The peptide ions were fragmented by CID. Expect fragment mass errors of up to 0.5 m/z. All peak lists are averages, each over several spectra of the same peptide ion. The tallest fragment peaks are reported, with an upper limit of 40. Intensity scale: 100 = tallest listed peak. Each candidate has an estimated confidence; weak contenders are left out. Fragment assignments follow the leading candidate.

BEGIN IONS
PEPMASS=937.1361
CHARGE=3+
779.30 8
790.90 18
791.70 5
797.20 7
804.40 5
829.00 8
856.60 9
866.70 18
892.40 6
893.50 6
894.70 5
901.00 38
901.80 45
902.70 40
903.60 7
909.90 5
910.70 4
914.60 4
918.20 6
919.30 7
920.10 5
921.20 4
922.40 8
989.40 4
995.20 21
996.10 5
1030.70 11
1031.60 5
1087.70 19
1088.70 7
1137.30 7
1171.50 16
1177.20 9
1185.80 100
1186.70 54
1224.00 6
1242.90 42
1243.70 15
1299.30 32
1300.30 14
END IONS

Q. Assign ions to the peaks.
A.
779.30: y7
892.40: y8
995.20: y18++
1030.70: y19++
1087.70: y20++
1137.30: y21++
1185.80: y22++
790.90: y22+++
1242.90: y23++
829.00: y23+++
1299.30: y24++
866.70: y24+++

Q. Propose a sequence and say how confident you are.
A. VILNPVNAGQPLHASNYELSDNVGC[+57.0215]K
Confidence: 99%

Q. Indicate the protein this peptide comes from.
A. Inositol 1,4,5-trisphosphate-gated calcium channel ITPR3 (Itpr3, Q63269), residues 183 to 208.

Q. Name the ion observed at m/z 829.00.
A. m/z 829.00: y23+++, the last 23 residues (NPVNAGQPLHASNYELSDNVGCK), charge 3+.

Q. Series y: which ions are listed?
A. y7, y8, y18, y19, y20, y21, y22, y23 and y24.